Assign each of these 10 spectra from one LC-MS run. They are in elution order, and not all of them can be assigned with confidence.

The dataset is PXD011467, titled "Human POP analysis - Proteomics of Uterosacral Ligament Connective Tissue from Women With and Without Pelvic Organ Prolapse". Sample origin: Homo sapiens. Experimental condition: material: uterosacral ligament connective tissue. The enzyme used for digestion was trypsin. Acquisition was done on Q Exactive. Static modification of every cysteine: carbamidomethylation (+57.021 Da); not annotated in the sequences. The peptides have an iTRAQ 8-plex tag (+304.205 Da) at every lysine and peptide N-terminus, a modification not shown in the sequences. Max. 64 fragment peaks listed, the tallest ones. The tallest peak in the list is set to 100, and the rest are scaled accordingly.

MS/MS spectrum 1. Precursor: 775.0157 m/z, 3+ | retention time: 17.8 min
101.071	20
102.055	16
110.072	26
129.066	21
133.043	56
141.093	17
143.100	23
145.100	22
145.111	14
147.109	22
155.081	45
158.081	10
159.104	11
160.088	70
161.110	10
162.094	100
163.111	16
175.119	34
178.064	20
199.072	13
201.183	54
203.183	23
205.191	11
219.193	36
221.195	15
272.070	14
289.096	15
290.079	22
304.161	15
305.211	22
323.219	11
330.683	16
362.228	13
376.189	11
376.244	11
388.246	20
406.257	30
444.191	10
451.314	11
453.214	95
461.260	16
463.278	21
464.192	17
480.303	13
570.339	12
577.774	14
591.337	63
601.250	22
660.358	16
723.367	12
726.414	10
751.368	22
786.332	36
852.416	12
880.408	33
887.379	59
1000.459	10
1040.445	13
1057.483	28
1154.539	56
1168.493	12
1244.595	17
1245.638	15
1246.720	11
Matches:
* TGQCECQPGITGQHCER picked at isotope +1 - confident
Mods: only the fixed ones
Neutral mass: 2322.025 Da (M+1 peak)
Annotation: [(591.337, "b3"), (887.379, "y7"), (133.043, "imm. C(cam)"), (1154.539, "y10"), (786.332, "y6"), (175.119, "y1"), (880.408, "b5"), (406.257, "b1"), (1057.483, "y9"), (110.072, "imm. H"), (601.250, "y4"), (751.368, "b4"), (305.211, "tag ion"), (463.278, "b2"), (101.071, "imm. Q"), (464.192, "y3"), (102.055, "imm. E"), (304.161, "y2"), (577.774, "y10²⁺"), (1040.445, "b6"), (1168.493, "b7"), (852.416, "a5"), (444.191, "y7²⁺"), (1000.459, "y8")]

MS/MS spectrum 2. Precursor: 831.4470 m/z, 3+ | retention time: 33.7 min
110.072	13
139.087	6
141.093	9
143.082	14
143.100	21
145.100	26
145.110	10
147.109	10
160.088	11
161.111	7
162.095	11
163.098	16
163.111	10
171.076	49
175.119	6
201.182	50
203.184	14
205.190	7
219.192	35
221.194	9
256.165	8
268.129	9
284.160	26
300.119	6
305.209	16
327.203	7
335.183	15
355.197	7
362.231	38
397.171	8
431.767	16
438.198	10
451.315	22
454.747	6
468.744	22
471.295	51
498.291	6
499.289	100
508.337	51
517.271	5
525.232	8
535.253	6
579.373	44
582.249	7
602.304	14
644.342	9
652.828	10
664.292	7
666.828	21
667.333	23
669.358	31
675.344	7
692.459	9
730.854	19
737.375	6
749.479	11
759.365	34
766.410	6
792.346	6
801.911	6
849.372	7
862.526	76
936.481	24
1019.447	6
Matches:
* GHP[Oxidation]GPP[Oxidation]GPP[Oxidation]GEQGLP[Oxidation]GLAGK - leaning
Neutral mass: 2491.319 Da
Annotation: [(499.289, "b2"), (862.526, "y6"), (508.337, "y2"), (471.295, "a2"), (171.076, "int. P[Oxidation]G"), (579.373, "y3"), (362.231, "b1"), (759.365, "b13²⁺"), (669.358, "b4"), (284.160, "int. GLP[Oxidation]"), (936.481, "b7"), (667.333, "b11²⁺ iso1"), (468.744, "b7²⁺"), (451.315, "y1"), (666.828, "b11²⁺"), (730.854, "b12²⁺"), (305.209, "tag ion"), (431.767, "y6²⁺"), (335.183, "b4²⁺"), (602.304, "b10²⁺"), (143.082, "int. P[Oxidation]G-CO"), (110.072, "imm. H"), (749.479, "y5"), (438.198, "int. P[Oxidation]GPP[Oxidation]G"), (268.129, "int. P[Oxidation]GP"), (692.459, "y4"), (397.171, "int. PP[Oxidation]GE"), (355.197, "int. P[Oxidation]GLA"), (582.249, "int. PP[Oxidation]GEQG"), (300.119, "int. P[Oxidation]GE"), (766.410, "b5"), (517.271, "b8²⁺")]

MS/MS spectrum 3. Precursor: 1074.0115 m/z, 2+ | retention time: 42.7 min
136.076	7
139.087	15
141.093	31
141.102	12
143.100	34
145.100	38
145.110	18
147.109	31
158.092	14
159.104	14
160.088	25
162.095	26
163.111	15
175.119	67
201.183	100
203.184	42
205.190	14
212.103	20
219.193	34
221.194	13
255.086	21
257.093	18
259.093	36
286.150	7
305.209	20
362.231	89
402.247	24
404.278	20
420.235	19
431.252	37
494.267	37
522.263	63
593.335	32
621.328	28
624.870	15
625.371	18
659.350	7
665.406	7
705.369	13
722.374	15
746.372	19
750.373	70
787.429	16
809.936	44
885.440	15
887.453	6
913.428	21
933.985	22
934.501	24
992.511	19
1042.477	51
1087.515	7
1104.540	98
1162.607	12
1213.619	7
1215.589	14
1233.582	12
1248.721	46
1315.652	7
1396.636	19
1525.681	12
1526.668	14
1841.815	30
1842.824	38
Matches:
* GCVEYEPNFSQEVQR picked at isotope +1 - confident
Mods: only the fixed ones
Neutral mass: 2146.008 Da (M+1 peak)
Annotation: [(1104.540, "y9"), (362.231, "b1"), (750.373, "b4"), (175.119, "y1"), (522.263, "b2"), (1042.477, "b6"), (494.267, "a2"), (593.335, "a3"), (621.328, "b3"), (402.247, "y3"), (913.428, "b5"), (212.103, "int. PN"), (305.209, "tag ion"), (1396.636, "y11"), (746.372, "y6"), (885.440, "a5"), (722.374, "a4"), (158.092, "y1-NH3"), (1215.589, "y10-H2O"), (1233.582, "y10"), (1525.681, "y12"), (659.350, "y5"), (136.076, "imm. Y"), (1087.515, "y9-NH3"), (286.150, "y2-NH3")]

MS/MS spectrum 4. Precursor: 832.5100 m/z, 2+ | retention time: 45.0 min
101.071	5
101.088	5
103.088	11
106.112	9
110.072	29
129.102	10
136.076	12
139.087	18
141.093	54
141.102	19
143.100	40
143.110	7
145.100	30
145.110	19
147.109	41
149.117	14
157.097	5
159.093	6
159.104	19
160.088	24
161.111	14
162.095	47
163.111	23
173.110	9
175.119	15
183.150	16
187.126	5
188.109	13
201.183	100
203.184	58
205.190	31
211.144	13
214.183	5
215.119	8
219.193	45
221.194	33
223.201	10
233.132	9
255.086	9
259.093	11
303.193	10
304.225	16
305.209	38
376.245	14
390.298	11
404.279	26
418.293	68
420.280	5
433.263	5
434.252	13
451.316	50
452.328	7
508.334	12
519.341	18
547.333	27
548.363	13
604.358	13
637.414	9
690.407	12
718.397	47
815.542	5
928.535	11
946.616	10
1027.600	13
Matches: unassigned
Neutral mass: 1663.005 Da

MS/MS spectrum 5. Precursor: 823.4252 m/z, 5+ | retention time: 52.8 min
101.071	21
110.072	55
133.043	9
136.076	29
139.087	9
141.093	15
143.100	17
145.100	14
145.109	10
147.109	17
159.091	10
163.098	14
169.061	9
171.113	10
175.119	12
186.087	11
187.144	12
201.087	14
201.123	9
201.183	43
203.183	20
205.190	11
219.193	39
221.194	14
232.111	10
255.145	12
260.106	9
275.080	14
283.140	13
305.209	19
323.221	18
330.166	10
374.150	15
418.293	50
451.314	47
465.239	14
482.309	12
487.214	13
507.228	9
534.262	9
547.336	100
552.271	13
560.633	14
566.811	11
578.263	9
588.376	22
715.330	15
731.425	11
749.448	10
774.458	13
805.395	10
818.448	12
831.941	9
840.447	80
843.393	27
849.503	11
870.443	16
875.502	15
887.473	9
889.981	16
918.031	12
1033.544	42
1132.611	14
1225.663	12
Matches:
* IEPSSSQVAEGQTLDLNCVVPGQSHAQVTWHK picked at isotope +2 - tentative
* IEPSSSQVAEGQTLDLN[Deamidated]CVVPGQSHAQVTWHK picked at isotope +1 - doubtful
* IEPSSSQVAEGQ[Deamidated]TLDLNCVVPGQSHAQVTWHK picked at isotope +1 - doubtful
A deamidated peptide is hard to tell from a heavier isotope of the unmodified one.
Neutral mass: 4112.090 Da (M+2 peak)
Annotation under the best match: [(547.336, "b2"), (840.447, "y12²⁺"), (110.072, "imm. H"), (418.293, "b1"), (451.314, "y1"), (1033.544, "b7"), (588.376, "y2"), (101.071, "imm. Q"), (305.209, "tag ion"), (889.981, "y13²⁺"), (875.502, "y4"), (374.150, "int. NCV"), (275.080, "int. NC"), (560.633, "y12³⁺"), (1132.611, "b8"), (201.087, "int. AE"), (774.458, "y3"), (283.140, "int. PGQ"), (487.214, "int. PSSSQ"), (818.448, "b5"), (186.087, "int. GQ"), (731.425, "b4"), (159.091, "imm. W"), (330.166, "int. TLD"), (171.113, "int. VA"), (232.111, "int. CV-CO"), (578.263, "int. PGQSHA"), (201.123, "int. VT"), (260.106, "int. CV"), (507.228, "int. PGQSH"), (831.941, "y12-NH3²⁺"), (133.043, "imm. C(cam)"), (887.473, "b6-H2O")]

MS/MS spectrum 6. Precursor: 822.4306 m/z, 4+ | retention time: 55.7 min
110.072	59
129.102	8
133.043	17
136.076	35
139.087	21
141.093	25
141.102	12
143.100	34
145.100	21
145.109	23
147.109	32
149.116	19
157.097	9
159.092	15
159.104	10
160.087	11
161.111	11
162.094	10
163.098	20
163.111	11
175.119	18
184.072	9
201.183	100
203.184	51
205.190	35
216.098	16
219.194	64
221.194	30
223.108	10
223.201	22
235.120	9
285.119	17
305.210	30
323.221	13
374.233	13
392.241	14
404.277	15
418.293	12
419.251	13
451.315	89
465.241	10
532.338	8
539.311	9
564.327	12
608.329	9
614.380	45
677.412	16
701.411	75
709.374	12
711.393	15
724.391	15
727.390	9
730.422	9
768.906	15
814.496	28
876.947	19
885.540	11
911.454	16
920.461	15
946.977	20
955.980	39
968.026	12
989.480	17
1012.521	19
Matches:
* SFSTFDKDTDSAITNCALSYK picked at isotope +3 - fairly confident
Mods: only the fixed ones
Neutral mass: 3285.693 Da (M+3 peak)
Annotation: [(451.315, "y1"), (701.411, "y3"), (614.380, "y2"), (955.980, "b12²⁺"), (136.076, "imm. Y"), (305.210, "tag ion"), (814.496, "y4"), (946.977, "b12-H2O²⁺"), (1012.521, "b13²⁺"), (876.947, "b10²⁺"), (989.480, "b6"), (133.043, "imm. C(cam)"), (911.454, "b11-H2O²⁺"), (711.393, "b7²⁺"), (920.461, "b11²⁺"), (768.906, "b8²⁺"), (392.241, "b1"), (709.374, "b4-H2O"), (885.540, "y5"), (727.390, "b4"), (539.311, "b2"), (608.329, "b3-H2O")]

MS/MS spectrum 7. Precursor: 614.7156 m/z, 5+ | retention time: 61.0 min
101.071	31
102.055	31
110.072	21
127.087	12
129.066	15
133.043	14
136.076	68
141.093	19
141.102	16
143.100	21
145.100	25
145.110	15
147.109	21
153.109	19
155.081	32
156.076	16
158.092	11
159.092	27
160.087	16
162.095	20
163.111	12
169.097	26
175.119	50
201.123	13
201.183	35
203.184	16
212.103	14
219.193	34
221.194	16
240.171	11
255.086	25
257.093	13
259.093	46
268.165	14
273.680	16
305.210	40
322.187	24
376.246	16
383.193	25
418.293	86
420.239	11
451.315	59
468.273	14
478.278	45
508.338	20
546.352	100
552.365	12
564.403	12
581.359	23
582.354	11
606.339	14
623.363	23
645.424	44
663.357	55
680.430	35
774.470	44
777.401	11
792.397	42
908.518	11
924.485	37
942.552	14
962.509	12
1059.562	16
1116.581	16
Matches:
* LQVEPAVDTSGVQCYGPGIEGQGVFR picked at isotope +2 - confident
Mods: only the fixed ones
Neutral mass: 3068.542 Da (M+2 peak)
Annotation: [(546.352, "b2"), (418.293, "b1"), (136.076, "imm. Y"), (663.357, "y6"), (175.119, "y1"), (478.278, "y4"), (645.424, "b3"), (774.470, "b4"), (792.397, "y7"), (305.210, "tag ion"), (101.071, "imm. Q"), (102.055, "imm. E"), (383.193, "int. PAVD"), (322.187, "y2"), (1059.562, "y10"), (1116.581, "y11"), (268.165, "int. PAV"), (606.339, "y5"), (212.103, "int. GPG"), (942.552, "b6"), (133.043, "imm. C(cam)"), (962.509, "y9"), (158.092, "y1-NH3")]

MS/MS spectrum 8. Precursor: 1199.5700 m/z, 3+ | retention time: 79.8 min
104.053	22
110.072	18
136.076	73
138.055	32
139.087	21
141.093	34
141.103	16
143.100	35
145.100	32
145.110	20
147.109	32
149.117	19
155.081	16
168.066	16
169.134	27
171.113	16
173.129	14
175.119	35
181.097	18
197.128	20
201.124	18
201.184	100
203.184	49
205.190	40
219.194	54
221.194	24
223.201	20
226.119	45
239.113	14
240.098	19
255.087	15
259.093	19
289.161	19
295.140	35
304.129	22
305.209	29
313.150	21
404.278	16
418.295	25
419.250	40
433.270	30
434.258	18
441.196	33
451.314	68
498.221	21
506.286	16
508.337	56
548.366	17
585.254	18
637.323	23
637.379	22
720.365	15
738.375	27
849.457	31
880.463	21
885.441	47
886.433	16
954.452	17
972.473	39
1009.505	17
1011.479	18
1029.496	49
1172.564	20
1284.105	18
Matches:
* NSMTFSGPVEDMFGYTVQQYENEEGK picked at isotope +1 - fairly confident
Mods: only the fixed ones
Neutral mass: 3595.688 Da (M+1 peak)
Annotation: [(136.076, "imm. Y"), (451.314, "y1"), (508.337, "y2"), (1029.496, "b7"), (885.441, "b5"), (419.250, "b1"), (972.473, "b6"), (441.196, "int. PVED"), (305.209, "tag ion"), (738.375, "b4"), (637.323, "b3"), (637.379, "y3"), (104.053, "imm. M"), (880.463, "y5"), (1172.564, "y7"), (1011.479, "b7-H2O"), (1284.105, "y19²⁺"), (954.452, "b6-H2O"), (1009.505, "y6"), (506.286, "b2"), (720.365, "b4-H2O")]

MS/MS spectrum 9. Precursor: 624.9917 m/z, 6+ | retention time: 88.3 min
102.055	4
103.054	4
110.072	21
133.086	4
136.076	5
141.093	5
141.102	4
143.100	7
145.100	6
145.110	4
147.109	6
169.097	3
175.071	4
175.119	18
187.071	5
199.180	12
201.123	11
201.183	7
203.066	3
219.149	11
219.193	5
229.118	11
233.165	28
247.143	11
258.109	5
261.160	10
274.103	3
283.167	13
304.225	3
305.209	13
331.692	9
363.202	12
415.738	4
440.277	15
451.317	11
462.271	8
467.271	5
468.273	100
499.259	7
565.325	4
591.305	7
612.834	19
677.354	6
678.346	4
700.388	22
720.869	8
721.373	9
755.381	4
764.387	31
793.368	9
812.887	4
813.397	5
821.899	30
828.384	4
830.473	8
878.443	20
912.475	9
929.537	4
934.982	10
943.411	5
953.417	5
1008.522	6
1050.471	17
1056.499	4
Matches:
* YPPPAVESDAADIVFLIDSSEGVRPDGFAHIR - fairly confident
Mods: only the fixed ones
Neutral mass: 3743.907 Da
Annotation: [(468.273, "b1"), (764.387, "y14²⁺"), (821.899, "y15²⁺"), (233.165, "int. FL-CO"), (700.388, "y6"), (110.072, "imm. H"), (878.443, "y16²⁺"), (612.834, "y11²⁺"), (175.119, "y1"), (440.277, "a1"), (363.202, "int. PPPA"), (247.143, "int. VF"), (229.118, "int. VE"), (219.149, "int. VF-CO"), (201.123, "int. VE-CO"), (261.160, "int. FL"), (934.982, "y17²⁺"), (721.373, "y13²⁺ iso1"), (912.475, "y8"), (720.869, "y13²⁺"), (462.271, "int. PPPAV"), (830.473, "b5"), (677.354, "y12²⁺"), (1008.522, "y18²⁺"), (136.076, "imm. Y"), (187.071, "int. DA"), (258.109, "int. DAA"), (929.537, "b6"), (102.055, "imm. E"), (565.325, "b2"), (812.887, "y15-H2O²⁺"), (175.071, "int. SS"), (755.381, "y14-H2O²⁺"), (141.102, "int. PA-CO"), (274.103, "int. SDA"), (203.066, "int. SD"), (169.097, "int. PA")]

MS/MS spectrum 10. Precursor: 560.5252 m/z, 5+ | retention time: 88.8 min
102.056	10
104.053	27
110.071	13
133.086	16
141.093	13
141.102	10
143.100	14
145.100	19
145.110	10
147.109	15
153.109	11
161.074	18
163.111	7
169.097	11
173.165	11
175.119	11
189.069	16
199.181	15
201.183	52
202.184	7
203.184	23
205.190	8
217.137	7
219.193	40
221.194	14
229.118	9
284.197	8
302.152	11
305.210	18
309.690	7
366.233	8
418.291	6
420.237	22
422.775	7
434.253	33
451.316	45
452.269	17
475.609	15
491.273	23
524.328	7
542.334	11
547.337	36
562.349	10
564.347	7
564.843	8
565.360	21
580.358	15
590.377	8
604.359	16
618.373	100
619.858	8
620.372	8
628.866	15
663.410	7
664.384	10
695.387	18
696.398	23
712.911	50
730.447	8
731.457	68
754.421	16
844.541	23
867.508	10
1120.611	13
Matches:
* ELAILLGMLDPAEKDEK picked at isotope +1 - confident
Mods: only the fixed ones
Neutral mass: 2797.590 Da (M+1 peak)
Annotation: [(618.373, "b3"), (731.457, "b4"), (712.911, "y7²⁺"), (451.316, "y1"), (547.337, "b2"), (434.253, "b1"), (104.053, "imm. M"), (844.541, "b5"), (695.387, "y3"), (161.074, "int. GM-CO"), (305.210, "tag ion"), (189.069, "int. GM"), (628.866, "y5²⁺"), (580.358, "y2"), (475.609, "y7³⁺"), (302.152, "int. LGM"), (169.097, "int. PA"), (141.102, "int. PA-CO"), (562.349, "y2-H2O"), (102.056, "imm. E"), (664.384, "y6²⁺"), (229.118, "int. LD"), (619.858, "y5-H2O²⁺"), (564.843, "y4²⁺ iso1"), (284.197, "int. LLG"), (590.377, "a3"), (564.347, "y4²⁺")]